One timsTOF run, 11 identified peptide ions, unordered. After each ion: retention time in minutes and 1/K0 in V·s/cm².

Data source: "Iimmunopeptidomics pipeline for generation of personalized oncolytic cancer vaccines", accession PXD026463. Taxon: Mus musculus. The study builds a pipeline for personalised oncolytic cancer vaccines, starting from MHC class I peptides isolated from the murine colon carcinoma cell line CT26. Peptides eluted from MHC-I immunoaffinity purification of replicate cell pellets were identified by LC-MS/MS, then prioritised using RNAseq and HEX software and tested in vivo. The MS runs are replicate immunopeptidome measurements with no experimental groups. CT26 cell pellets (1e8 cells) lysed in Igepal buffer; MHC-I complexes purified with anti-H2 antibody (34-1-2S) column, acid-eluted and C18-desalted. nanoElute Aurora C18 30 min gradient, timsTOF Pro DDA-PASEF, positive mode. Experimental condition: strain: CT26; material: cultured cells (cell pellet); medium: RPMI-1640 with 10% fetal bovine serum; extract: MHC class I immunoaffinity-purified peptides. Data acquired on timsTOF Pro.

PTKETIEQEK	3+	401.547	11.5	0.776
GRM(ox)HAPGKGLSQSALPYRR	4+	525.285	9.7	0.848
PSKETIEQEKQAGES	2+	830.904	12.1	1.093
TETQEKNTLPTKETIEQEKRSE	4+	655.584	10.1	0.937
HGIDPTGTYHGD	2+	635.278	11.6	0.957
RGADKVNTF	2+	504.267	8.1	0.849
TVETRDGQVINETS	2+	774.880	12.2	1.036
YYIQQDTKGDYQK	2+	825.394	11.1	1.128
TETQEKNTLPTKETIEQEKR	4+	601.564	9.9	0.896
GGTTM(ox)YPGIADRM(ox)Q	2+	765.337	13.3	1.054
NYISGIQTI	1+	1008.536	23.0	0.737